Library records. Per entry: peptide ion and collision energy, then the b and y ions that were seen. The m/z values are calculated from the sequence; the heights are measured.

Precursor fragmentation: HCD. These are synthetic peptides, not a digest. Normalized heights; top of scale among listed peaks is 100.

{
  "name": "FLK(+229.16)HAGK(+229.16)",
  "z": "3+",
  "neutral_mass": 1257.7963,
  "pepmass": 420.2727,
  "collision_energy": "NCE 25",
  "msms": [[433.2972,100,"y2"],[504.3343,85,"y3"],[321.2003,60,"y4^2"],[413.7605,58,"b5^2"],[618.4177,36,"b3"],[378.2419,33,"b4^2"],[499.8292,27,"y5^2"],[376.2757,13,"y1"],[641.3932,13,"y4"],[261.1598,6,"b2"],[309.7125,6,"b3^2"]]
}

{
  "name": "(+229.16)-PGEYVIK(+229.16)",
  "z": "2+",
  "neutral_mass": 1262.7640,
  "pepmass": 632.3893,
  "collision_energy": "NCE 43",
  "msms": [[376.2757,100,"y1"],[513.2870,92,"b3"],[676.3503,83,"b4"],[489.3598,73,"y2"],[775.4188,53,"b5"],[588.4282,28,"y3"],[384.2444,26,"b2"],[751.4915,22,"y4"],[888.5028,17,"b6"],[937.5556,6,"y6"],[880.5341,5,"y5"],[327.2230,3,"b1"]]
}

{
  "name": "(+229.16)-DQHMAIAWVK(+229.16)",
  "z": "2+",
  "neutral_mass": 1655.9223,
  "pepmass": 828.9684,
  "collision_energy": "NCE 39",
  "msms": [[376.2757,100,"y1"],[345.1971,63,"b1"],[610.3146,63,"b3"],[741.3551,62,"b4"],[812.3922,56,"b5"],[732.4606,46,"y4"],[996.5134,39,"b7"],[473.2557,37,"b2"],[661.4235,37,"y3"],[925.4763,35,"b6"],[475.3441,34,"y2"],[406.6998,20,"b5^2"],[916.5817,16,"y6"],[1047.6222,16,"y7"],[845.5446,13,"y5"]]
}

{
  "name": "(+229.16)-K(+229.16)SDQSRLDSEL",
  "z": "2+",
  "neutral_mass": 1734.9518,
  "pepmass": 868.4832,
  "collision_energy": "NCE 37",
  "msms": [[694.8986,100,"b8^2"],[789.4871,60,"b3"],[947.4792,45,"y8"],[802.9359,25,"b10^2"],[580.8430,20,"b6^2"],[587.4281,16,"b1"],[1149.5382,9,"y10"],[637.3851,6,"b7^2"],[738.4146,6,"b9^2"],[917.5457,5,"b4"],[1004.5777,4,"b5"],[732.3887,3,"y6"],[819.4207,3,"y7"]]
}

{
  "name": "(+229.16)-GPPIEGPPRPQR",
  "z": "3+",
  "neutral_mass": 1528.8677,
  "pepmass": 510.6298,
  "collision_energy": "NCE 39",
  "msms": [[404.2328,100,"y7^2"],[287.1917,28,"b1"],[384.2444,23,"b2"],[175.1190,20,"y1"],[723.4238,20,"b5"],[594.3813,18,"b4"],[400.2303,13,"y3"],[622.3489,11,"y11^2"],[678.3853,9,"b11^2"],[780.4453,8,"b6"],[375.7221,7,"y6^2"],[573.8226,5,"y10^2"],[565.8296,3,"b9^2"],[807.4584,3,"y7"],[327.1957,2,"y5^2"],[468.7541,2,"y8^2"],[653.3842,2,"y5"]]
}

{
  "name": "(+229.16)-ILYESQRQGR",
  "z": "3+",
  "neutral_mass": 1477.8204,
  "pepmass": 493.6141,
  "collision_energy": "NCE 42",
  "msms": [[456.3383,100,"b2"],[343.2543,76,"b1"],[175.1190,60,"y1"],[366.1990,42,"y6^2"],[619.4017,42,"b3"],[360.1990,28,"y3"],[568.7940,24,"y9^2"],[748.4443,19,"b4"],[232.1404,15,"y2"],[512.2520,9,"y8^2"],[430.7203,4,"y7^2"],[731.3907,4,"y6"],[835.4763,4,"b5"],[322.6830,3,"y5^2"],[860.4333,3,"y7"],[258.6537,2,"y4^2"],[1023.4966,2,"y8"]]
}